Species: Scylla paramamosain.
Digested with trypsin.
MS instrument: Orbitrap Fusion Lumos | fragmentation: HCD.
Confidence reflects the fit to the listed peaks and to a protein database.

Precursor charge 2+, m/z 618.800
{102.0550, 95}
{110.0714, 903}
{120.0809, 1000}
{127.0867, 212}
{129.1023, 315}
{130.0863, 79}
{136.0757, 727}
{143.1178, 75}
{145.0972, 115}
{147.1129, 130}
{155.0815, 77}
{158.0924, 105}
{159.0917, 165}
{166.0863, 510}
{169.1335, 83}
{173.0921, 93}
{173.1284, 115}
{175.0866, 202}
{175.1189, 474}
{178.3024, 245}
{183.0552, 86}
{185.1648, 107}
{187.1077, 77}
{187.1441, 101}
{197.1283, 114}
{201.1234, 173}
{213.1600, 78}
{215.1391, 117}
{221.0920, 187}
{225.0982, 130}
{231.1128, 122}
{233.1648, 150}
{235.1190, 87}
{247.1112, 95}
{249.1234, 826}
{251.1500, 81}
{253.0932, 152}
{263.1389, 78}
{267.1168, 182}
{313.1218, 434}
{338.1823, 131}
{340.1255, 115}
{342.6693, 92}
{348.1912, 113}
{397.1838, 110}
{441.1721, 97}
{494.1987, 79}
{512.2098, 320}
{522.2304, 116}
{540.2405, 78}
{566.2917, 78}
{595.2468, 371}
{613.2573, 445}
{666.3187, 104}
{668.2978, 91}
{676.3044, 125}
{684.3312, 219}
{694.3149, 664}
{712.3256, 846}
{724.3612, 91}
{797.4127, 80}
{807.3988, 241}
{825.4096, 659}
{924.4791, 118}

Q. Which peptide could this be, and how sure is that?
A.
#1 TASHDTVLVM[Oxidation]F (prob. 99%)

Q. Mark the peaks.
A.
  166.0863 y1 +F
  313.1218 y2 +M[Oxidation]
  173.0921 b2 +TA
  397.1838 b4 +SH
  512.2098 b5 +D
  613.2573 b6 +T
  712.3256 b7 +V
  825.4096 b8 +L
  924.4791 b9 +V
  249.1234 y2-CH4SO
  348.1912 y3-CH4SO
  155.0815 b2-H2O
  494.1987 b5-H2O
  595.2468 b6-H2O
  694.3149 b7-H2O
  807.3988 b8-H2O
  145.0972 a2
  684.3312 a7
  797.4127 a8
  173.1284 int. TV-CO
  185.1648 int. VL-CO
  201.1234 int. TV
  213.1600 int. VL
  225.0982 int. SH
  247.1112 int. VM[Oxidation]
  253.0932 int. HD
  340.1255 int. SHD
  441.1721 int. SHDT
  110.0714 imm(H)
  120.0809 imm(F)

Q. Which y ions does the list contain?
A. y1 and y2.

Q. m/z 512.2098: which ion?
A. m/z 512.2098 is assigned as b5, that is, the first 5 residues (TASHD), charge 1+.